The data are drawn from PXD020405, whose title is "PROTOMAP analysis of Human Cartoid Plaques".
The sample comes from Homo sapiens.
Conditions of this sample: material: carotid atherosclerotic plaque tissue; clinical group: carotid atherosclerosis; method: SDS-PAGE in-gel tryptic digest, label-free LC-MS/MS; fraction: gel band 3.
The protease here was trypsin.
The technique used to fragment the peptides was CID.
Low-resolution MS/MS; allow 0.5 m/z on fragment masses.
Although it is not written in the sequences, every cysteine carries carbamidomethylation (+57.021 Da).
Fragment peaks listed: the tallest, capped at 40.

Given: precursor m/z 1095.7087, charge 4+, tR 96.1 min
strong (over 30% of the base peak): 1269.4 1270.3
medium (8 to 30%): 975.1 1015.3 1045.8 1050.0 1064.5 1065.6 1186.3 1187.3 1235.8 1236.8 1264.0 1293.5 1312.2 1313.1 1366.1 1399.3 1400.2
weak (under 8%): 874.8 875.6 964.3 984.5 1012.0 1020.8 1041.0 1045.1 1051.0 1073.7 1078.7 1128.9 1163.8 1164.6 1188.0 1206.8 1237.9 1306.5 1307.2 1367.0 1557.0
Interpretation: ALTCEPGYALKDGECEDVDECAM[+15.9949]GTHTCQPGFLCQN[+0.9840]TK [uncertain, 40%]; or ALTCEPGYALKDGECEDVDECAM[+15.9949]GTHTCQPGFLCQ[+0.9840]NTK [outside chance, 15%]; or ALTCEPGYALKDGECEDVDECAMGTHTCQ[+0.9840]P[+15.9949]GFLCQNTK [outside chance, 15%]; or ALTCEPGYALKDGECEDVDECAM[+15.9949]GTHTCQPGFLCQNTK isolated at M+1 [outside chance, 10%]; or something unlisted [outside chance, 20%]
Neutral mass: 4378.806 Da
Ion assignments (top candidate): y33^3+ 1269.4, y20^2+ 1186.3, y18^2+ 1064.5, y36^3+ 1399.3, y34^3+ 1312.2, y22^2+ 1293.5, y21^2+ 1235.8, y19^2+ 1128.9, y15^2+ 875.6, y17^2+ 984.5